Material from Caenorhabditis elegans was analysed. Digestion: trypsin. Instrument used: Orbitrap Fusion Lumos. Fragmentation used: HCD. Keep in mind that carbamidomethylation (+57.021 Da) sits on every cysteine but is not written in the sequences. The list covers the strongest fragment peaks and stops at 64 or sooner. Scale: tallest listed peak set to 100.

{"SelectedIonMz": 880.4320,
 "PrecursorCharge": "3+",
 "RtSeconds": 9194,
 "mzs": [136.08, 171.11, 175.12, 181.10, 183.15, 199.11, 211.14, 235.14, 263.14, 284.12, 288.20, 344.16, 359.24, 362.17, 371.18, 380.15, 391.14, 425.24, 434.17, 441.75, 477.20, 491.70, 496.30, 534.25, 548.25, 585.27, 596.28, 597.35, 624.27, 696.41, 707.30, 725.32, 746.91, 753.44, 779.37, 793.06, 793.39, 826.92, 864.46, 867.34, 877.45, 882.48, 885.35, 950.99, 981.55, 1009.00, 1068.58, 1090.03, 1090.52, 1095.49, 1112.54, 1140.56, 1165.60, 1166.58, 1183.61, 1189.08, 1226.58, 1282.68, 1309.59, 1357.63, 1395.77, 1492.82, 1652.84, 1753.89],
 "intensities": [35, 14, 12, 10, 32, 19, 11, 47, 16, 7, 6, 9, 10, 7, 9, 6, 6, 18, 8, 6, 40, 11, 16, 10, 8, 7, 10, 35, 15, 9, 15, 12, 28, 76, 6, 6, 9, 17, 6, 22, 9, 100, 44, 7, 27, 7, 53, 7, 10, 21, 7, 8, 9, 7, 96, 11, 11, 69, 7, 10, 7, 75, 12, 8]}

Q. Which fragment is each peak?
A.
immonium Y 136.08
int(PT-CO) 171.11
y1 175.12
int(PT-H2O) 181.10
int(PI-CO) 183.15
int(PT) 199.11
int(PI) 211.14
a2 235.14
b2 263.14
y2 288.20
int(YPT-H2O) 344.16
y3 359.24
int(YPT) 362.17
int(CPI) 371.18
int(TYD) 380.15
int(PIVD) 425.24
y8^2+ 441.75
int(PTYD) 477.20
y4 496.30
y5 597.35
int(PTYDF) 624.27
y6 696.41
int(PTYDFT) 725.32
y14^2+ 746.91
y7 753.44
y21^3+ 793.06
y21^3+ M+1 793.39
y15^2+ 826.92
y16^2+ 877.45
y8 882.48
y17^2+ 950.99
y9 981.55
y10 1068.58
y19^2+ 1090.03
y20^2+ 1140.56
y11-H2O 1165.60
y11-NH3 1166.58
y11 1183.61
y21^2+ 1189.08
y12 1282.68
b11 1357.63
y13 1395.77
y14 1492.82
y15 1652.84
y16 1753.89

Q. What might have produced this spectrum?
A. VYPTYDFTCPIVDSVEGVTHALR (almost certain, 99%)